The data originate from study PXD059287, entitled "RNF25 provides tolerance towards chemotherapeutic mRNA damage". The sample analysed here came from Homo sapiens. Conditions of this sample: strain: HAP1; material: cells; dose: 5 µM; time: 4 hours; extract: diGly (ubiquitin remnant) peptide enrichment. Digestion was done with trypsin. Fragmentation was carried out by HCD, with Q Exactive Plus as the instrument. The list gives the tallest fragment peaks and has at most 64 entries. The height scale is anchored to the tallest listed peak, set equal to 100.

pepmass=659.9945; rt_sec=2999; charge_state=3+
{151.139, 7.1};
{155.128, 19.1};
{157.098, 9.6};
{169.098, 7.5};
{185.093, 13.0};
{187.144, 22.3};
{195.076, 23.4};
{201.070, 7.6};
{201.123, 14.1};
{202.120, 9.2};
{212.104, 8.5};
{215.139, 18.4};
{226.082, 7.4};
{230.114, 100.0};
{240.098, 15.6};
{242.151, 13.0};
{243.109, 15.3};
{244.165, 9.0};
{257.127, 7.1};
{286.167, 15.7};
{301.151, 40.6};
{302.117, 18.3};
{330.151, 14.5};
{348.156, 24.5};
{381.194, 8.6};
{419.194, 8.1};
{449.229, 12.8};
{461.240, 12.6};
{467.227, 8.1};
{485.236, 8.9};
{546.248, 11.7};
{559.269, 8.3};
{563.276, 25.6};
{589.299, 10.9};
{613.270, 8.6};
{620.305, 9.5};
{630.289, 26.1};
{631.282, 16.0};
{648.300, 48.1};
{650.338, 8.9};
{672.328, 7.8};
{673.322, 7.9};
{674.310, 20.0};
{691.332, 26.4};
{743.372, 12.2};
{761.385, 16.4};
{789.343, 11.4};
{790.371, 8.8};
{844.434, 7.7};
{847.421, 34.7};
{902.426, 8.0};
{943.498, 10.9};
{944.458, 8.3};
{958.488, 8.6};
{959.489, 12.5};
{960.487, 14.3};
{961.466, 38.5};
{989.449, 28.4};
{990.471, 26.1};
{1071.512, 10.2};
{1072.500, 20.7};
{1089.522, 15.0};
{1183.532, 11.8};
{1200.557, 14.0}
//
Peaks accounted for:
  155.128 y1+
  286.167 y2+
  449.229 y3+
  563.276 y4+
  691.332 y5+
  847.421 y7+
  961.466 y8+
  1089.522 y9+
  230.114 b2+
  301.151 b3+
  485.236 b5+
  648.300 b6+
  761.385 b7+
  546.248 y4-NH3+
  674.310 y5-NH3+
  1072.500 y9-NH3+
  1200.557 y10-NH3+
  212.104 b2-H2O+
  467.227 b5-H2O+
  630.289 b6-H2O+
  743.372 b7-H2O+
  202.120 a2+
  620.305 a6+
  157.098 int GV
  169.098 int AP
  185.093 int PS
  242.151 int LQ
  243.109 int QN
  257.127 int QQ
  348.156 int PSY
  419.194 int APSY
  461.240 int PSYL
  589.299 int PSYLQ
Top hit: TQAPSYLQQNGVQNYMK(+8)
Conf.: firm, 99%
Modified residues: a heavy SILAC label on K17
Calculated monoisotopic mass: 1976.9506 Da
Backbone bonds with an ion: 13 of 16
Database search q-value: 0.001
Protein's organism: Homo sapiens
Observed mass: 1976.962 Da
Residues whose order the peaks leave open: T1-Q2, P4-S5, G11-V12